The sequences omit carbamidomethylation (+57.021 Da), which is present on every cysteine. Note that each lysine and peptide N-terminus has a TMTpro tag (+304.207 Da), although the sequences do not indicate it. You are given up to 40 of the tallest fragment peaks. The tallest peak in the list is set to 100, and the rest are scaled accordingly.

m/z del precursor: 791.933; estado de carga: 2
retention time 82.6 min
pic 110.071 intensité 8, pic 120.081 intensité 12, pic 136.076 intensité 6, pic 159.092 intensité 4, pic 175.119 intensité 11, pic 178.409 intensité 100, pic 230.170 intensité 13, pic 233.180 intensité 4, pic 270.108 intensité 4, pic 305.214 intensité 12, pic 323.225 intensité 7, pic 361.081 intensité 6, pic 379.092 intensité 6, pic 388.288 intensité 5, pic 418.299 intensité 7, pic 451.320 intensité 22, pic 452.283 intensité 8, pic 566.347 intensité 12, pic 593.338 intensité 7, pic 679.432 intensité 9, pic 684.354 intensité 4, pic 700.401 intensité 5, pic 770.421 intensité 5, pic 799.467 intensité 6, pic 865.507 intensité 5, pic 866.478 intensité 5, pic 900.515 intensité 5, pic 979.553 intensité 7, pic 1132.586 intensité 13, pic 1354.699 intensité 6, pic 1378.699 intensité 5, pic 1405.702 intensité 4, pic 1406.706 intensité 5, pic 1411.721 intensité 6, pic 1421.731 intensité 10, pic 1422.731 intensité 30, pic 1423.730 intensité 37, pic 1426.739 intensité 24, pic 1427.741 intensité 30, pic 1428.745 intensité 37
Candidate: FTFVTPTFYR, fairly high
Modified residues: only the fixed ones | Formula: C72[13C]7H112N14[15N]2O18 | Calculated mass: 1581.8516 Da | Matched intensity: 14% | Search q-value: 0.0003 | From protein: Plexin-A1 (PLXNA1, Q9UIW2) | Observed mass: 1581.851 Da | Order not shown by the fragments: T2-F3, P6-Y9
Assigned peaks:
120.081 F immonium
305.214 whole tag
175.119 y1
452.283 b1
979.553 b6-H2O
136.076 Y immonium
799.467 b4
900.515 b5
700.401 b3

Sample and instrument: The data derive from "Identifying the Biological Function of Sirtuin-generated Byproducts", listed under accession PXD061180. The sample comes from Homo sapiens. Recorded for this sample: strain: HCT116; material: cell lysate; extract: soluble fraction after 48-58 °C heat gradient; multiplexed treatments: water control, O-acetyl-ADP-ribose, ADP-ribose, nicotinamide, NAD, AMP (1 mM each). Protease used: trypsin. Instrument used: Orbitrap Fusion Lumos. Fragmentation used: HCD.